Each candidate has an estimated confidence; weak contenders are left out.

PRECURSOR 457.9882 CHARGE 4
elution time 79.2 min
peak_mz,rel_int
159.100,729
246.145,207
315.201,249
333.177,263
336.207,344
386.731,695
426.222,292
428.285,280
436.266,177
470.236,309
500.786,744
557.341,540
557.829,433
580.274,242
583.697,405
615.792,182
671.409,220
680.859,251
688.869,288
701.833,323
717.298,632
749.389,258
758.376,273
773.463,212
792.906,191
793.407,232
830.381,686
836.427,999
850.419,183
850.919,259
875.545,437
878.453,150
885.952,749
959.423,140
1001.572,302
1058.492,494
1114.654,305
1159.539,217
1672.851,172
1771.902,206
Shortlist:
1) LDSHSC[Carbamidomethyl]LEVTAATLRR (prob. 0.99)
Precursor error: -1.3 ppm; Backbone bonds with an ion: 13 of 15; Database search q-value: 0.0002; Species: Mus musculus; Order taken from the database: S5-C6, A12-T13
Assigned peaks: z1 159.10, c2 246.15, z2 315.20, c3 333.18, z6^2 336.21, z7^2 386.73, z3 428.29, z8^2 436.27, c4 470.24, z9^2 500.79, c10^2 580.27, c11^2 615.79, z6 671.41, z12^2 680.86, c13^2 701.83, c6 717.30, z13^2 749.39, c14^2 758.38, z7+1 773.46, z14^2 792.91, z14^2+i 793.41, c7 830.38, c15^2 836.43, z15^2 850.42, z15^2+i 850.92, c8 959.42, z9+1 1001.57, c9 1058.49, z10+1 1114.65, c10 1159.54

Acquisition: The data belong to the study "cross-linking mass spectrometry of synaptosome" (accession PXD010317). Species sampled: Mus musculus. Sample conditions: run type: fraction series; strain: C57BL/6; material: hippocampus; extract: synaptosome fraction; treatment: DSSO cross-linking; fraction: SCX fraction 18. Protease: trypsin. The measurements used LTQ Orbitrap Elite as the mass spectrometer and ETD for fragmentation.